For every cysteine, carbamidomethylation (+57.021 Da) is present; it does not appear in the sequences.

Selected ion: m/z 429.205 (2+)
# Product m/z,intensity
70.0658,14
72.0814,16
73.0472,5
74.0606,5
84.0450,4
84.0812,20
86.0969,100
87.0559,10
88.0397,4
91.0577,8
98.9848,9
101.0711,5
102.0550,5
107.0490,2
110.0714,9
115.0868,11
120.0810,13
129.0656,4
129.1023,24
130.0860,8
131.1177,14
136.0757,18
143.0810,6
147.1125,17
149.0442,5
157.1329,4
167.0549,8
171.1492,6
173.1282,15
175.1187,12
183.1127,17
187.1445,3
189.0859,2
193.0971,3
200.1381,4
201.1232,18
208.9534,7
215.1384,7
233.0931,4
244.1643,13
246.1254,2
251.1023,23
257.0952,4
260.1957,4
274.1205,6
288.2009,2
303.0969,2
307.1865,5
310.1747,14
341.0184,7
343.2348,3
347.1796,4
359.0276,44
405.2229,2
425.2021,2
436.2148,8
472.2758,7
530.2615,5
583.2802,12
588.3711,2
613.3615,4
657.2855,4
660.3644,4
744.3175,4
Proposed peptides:
1. LSTMDYK (0.90)
Formula: C37H60N8O13S; Calculated mass: 856.4001 Da; Share of listed intensity explained: 43%; Cleavages seen: 5 of 6; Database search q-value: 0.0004; Neutral mass: 856.395 Da
Peaks accounted for: imm(T) (74.0606); imm(K-NH3) (84.0812); imm(L/I) (86.0969); imm(D) (88.0397); y1-H2O+ (129.1023); y1-NH3+ (130.0860); imm(Y) (136.0757); y1+ (147.1125); a2+ (173.1282); b2-H2O+ (183.1127); b2+ (201.1232); y2+ (310.1747); y3+ (425.2021); y5+ (657.2855); y6+ (744.3175)

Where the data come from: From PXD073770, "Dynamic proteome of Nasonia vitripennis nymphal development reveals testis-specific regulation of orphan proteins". Sample source (organism): Nasonia vitripennis. Cleavage enzyme: trypsin. Instrument used: Q Exactive HF.